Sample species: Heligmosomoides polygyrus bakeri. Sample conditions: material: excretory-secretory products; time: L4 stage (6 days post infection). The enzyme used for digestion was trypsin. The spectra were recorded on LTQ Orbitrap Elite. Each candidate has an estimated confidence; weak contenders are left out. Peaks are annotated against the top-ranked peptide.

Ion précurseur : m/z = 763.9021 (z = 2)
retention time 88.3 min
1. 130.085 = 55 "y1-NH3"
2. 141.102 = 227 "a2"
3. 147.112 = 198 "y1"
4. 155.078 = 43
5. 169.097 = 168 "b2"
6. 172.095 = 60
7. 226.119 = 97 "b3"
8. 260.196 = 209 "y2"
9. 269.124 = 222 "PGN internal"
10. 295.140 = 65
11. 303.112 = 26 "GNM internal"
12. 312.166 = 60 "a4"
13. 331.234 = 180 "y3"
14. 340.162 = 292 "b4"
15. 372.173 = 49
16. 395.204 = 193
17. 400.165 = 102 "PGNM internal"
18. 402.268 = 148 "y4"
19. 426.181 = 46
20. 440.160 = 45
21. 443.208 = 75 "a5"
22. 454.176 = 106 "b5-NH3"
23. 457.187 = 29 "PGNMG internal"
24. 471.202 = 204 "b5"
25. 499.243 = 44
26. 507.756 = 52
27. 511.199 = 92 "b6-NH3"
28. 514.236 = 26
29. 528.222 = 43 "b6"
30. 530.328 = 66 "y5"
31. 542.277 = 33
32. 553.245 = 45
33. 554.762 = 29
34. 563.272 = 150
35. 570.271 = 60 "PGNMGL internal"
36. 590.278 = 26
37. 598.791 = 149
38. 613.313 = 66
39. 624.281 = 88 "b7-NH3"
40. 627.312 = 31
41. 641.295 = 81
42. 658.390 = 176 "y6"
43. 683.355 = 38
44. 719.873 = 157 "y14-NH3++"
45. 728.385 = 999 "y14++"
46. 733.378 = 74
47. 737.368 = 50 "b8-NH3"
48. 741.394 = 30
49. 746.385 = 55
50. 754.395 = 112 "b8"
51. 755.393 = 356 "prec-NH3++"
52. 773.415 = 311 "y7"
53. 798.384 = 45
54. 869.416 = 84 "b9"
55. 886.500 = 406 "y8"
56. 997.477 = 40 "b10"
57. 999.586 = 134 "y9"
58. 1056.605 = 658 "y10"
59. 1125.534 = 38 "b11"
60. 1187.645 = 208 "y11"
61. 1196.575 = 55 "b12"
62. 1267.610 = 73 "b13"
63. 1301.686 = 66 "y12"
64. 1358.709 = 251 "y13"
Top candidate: APGNMGLLDQQAALK, probability 99%
Mods: none
Elemental formula: C65H111N19O21S
Theoretical neutral mass: 1525.7923 Da
Mass error: -1.7 ppm
Share of listed intensity explained: 82%
Cleavages seen: 14 of 14
Observed mass: 1525.790 Da
Residues whose order the peaks leave open: none